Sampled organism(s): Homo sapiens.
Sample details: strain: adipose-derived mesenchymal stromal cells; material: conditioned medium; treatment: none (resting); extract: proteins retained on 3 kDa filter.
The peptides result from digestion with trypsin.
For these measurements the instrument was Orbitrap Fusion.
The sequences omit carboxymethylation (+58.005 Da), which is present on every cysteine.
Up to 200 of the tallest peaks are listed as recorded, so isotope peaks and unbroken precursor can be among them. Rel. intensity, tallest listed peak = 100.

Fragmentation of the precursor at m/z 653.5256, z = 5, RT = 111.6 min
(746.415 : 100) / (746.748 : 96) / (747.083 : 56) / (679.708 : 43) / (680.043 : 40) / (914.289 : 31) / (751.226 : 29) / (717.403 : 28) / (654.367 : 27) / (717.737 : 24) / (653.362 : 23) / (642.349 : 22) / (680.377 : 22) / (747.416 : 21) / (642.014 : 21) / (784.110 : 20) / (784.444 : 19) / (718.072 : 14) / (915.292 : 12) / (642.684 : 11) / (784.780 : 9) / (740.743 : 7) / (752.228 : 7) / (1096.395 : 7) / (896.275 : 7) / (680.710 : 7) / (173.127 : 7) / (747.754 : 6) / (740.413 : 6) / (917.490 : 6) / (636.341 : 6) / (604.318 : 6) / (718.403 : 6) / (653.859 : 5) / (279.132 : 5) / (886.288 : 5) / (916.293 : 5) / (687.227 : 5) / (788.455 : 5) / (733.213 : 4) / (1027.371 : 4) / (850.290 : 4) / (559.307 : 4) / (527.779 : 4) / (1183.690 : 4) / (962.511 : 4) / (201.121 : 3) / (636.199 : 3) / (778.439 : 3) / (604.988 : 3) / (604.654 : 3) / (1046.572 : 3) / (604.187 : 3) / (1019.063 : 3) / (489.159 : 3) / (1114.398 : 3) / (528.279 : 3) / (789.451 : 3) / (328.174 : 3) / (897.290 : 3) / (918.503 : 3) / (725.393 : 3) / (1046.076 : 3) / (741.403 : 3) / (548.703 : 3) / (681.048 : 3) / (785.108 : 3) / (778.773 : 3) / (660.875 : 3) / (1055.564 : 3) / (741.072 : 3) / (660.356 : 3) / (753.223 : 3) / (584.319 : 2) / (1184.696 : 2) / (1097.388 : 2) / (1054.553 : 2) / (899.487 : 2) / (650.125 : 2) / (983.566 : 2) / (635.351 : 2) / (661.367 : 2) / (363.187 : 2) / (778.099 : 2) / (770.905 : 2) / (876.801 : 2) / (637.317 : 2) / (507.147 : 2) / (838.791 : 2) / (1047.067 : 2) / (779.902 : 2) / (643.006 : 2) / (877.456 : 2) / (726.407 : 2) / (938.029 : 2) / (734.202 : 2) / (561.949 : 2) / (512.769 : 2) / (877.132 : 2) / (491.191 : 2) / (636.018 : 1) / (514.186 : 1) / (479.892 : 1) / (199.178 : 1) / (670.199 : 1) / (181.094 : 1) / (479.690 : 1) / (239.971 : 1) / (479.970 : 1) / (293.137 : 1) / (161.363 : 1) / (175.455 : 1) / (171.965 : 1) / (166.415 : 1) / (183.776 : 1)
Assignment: M[Oxidation]PCTEDYLSLILNRLCVLHEKTPVSEK 0.99
Elemental formula: C141H231N35O47S3
Error: -0.2 ppm
Share of listed intensity explained: 80%
Bond coverage: 16 of 26
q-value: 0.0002
Organism: Bos taurus
Peak annotations: int LS-CO = 173.127 | int LS = 201.121 | y3 = 363.187 | y9++ = 527.779 | y9++ 13C = 528.279 | y5 = 559.307 | y10++ = 584.319 | int PCTED = 604.187 | y15+++ = 604.318 | y15+++ 13C = 604.654 | y15+++ 13C2 = 604.988 | b5 = 636.199 | y16+++ = 642.014 | y16+++ 13C = 642.349 | y16+++ 13C2 = 642.684 | precursor-NH3^5 = 650.125 | y6 = 660.356 | y17+++ = 679.708 | y17+++ 13C = 680.043 | y17+++ 13C2 = 680.377 | y17+++ 13C3 = 680.710 | b6-CH4SO = 687.227 | y18+++ = 717.403 | y18+++ 13C = 717.737 | y18+++ 13C2 = 718.072 | y18+++ 13C3 = 718.403 | b6-H2O = 733.213 | y19+++ = 746.415 | y19+++ 13C = 746.748 | y19+++ 13C2 = 747.083 | y19+++ 13C3 = 747.416 | b6 = 751.226 | b6 13C = 752.228 | y13++ = 770.905 | y20+++ = 784.110 | y20+++ 13C = 784.444 | y20+++ 13C2 = 784.780 | y20+++ 13C3 = 785.108 | y7 = 788.455 | y7 13C = 789.451 | b7-CH4SO = 850.290 | y22+++ = 876.801 | y22+++ 13C = 877.132 | a7 = 886.288 | b7-H2O = 896.275 | y8-H2O = 899.487 | b7 = 914.289 | b7 13C = 915.292 | b7 13C2 = 916.293 | y8 = 917.490 | y16++ = 962.511 | y17++ = 1019.063 | b8 = 1027.371 | y9 = 1054.553 | y9 13C = 1055.564 | b9-H2O = 1096.395 | b9 = 1114.398